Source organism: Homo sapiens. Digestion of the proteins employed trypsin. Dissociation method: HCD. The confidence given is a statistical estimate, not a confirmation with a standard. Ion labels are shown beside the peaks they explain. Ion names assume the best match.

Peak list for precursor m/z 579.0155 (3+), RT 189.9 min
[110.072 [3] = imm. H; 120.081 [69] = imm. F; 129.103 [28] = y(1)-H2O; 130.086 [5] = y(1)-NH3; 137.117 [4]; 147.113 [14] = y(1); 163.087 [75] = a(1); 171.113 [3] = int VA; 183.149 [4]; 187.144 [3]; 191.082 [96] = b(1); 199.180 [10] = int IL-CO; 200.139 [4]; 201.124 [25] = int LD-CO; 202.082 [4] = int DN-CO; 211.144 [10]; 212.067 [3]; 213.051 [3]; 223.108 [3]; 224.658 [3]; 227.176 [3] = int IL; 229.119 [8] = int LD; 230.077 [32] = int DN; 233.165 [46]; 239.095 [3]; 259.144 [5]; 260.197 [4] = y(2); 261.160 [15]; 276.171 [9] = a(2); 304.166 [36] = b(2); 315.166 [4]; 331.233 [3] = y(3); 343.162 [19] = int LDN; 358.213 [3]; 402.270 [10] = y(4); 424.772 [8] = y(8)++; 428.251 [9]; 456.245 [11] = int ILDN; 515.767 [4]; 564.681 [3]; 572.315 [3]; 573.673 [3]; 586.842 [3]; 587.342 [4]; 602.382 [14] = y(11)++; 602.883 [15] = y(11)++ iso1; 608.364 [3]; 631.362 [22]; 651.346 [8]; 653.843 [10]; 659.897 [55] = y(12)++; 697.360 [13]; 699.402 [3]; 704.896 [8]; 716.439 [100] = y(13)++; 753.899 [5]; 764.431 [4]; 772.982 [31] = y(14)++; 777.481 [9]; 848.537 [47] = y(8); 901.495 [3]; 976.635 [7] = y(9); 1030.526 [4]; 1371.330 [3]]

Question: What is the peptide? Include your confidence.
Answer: [Carbamyl]-FILDNLKPHLVAALK
Estimated probability: 99%